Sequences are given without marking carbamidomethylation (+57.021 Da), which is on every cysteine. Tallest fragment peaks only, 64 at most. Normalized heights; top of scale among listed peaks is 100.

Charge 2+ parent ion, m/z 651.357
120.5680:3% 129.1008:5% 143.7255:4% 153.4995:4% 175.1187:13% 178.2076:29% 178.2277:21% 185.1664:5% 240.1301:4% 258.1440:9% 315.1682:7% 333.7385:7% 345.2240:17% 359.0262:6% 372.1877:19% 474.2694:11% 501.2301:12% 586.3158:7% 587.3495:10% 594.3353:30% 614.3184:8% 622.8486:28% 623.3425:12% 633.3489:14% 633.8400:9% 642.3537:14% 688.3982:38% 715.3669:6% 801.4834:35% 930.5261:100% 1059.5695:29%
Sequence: K[+114.0429]EELTLEGIR [firm, 99%]
Chemical formula: C55H96N16O20
Monoisotopic mass: 1300.6987 Da
Explained intensity: 62%
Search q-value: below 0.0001
From protein: Eukaryotic initiation factor 4A-I (EIF4A1, P60842)
Residues whose order the peaks leave open: G8-I9
Annotated peaks:
120.5680:3%[unassigned] 129.1008:5%[unassigned] 143.7255:4%[unassigned] 153.4995:4%[unassigned] 175.1187:13%[y1+] 178.2076:29%[unassigned] 178.2277:21%[unassigned] 185.1664:5%[unassigned] 240.1301:4%[unassigned] 258.1440:9%[unassigned] 315.1682:7%[unassigned] 333.7385:7%[unassigned] 345.2240:17%[y3+] 359.0262:6%[unassigned] 372.1877:19%[b2+] 474.2694:11%[y4+] 501.2301:12%[b3+] 586.3158:7%[a4+] 587.3495:10%[y5+] 594.3353:30%[unassigned] 614.3184:8%[b4+] 622.8486:28%[unassigned] 623.3425:12%[unassigned] 633.3489:14%[unassigned] 633.8400:9%[unassigned] 642.3537:14%[precursor-H2O++] 688.3982:38%[y6+] 715.3669:6%[b5+] 801.4834:35%[y7+] 930.5261:100%[y8+] 1059.5695:29%[y9+]

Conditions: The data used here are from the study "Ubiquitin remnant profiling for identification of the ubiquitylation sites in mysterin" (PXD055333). Sample from Homo sapiens. Sample details: strain: HEK293T; material: cells; genotype: mysterin RZ finger mutant (H4509A) overexpression; extract: K-ε-GG ubiquitin remnant peptide enrichment. Protease used: trypsin. Setup: Orbitrap Fusion Lumos, HCD.